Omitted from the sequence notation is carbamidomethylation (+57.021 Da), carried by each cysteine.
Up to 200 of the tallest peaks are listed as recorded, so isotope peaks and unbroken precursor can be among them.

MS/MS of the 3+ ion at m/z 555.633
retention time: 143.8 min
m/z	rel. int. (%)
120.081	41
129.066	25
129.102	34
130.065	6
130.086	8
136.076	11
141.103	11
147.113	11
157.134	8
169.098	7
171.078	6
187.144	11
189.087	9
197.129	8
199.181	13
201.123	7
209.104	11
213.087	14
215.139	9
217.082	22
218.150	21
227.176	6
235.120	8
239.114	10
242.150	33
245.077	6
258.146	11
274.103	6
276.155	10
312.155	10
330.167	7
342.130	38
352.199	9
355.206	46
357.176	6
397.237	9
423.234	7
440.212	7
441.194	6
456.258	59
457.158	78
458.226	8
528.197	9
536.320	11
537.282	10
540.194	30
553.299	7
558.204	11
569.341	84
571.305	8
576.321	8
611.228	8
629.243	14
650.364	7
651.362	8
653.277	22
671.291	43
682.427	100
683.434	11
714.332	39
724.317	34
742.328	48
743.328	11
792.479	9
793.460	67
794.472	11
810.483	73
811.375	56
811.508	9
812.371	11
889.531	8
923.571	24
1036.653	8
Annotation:
129.102  y1-H2O
130.086  y1-NH3
141.103  a2
147.113  y1
169.098  b2
187.144  int. TL-CO
189.087  int. DT-CO
197.129  int. TL-H2O
199.181  int. LI-CO
201.123  y2-NH3
209.104  int. HA
213.087  int. PD
215.139  int. TL
217.082  int. DT
218.150  y2
227.176  int. LI
239.114  int. TH
242.150  int. IQ
245.077  int. DE
312.155  int. DTL-H2O
330.167  int. DTL
342.130  int. PDE
352.199  int. LTH
355.206  y3
397.237  y7-NH3 2+
423.234  int. LTHA
456.258  y4
457.158  int. PDED
528.197  b5
558.204  int. PDEDT
569.341  y5
611.228  b6-H2O
629.243  b6
671.291  int. PDEDTL
682.427  y6
683.434  y6 M+1
714.332  a7
724.317  b7-H2O
742.328  b7
743.328  b7 M+1
792.479  y7-H2O
793.460  y7-NH3
810.483  y7
923.571  y8
1036.653  y9
Candidate: APDEDTLIQLLTHAK - near certain, 99%
Modified residues: none | Calculated mass: 1663.8781 Da | Bond coverage: 11 of 14 | Taxon: Mus musculus

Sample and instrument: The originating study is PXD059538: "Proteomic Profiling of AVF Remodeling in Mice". Sample source (organism): Mus musculus. Experimental condition: material: inferior vena cava tissue; time: postoperative day 7. The enzyme used for digestion was trypsin. Acquisition was done on Q Exactive HF.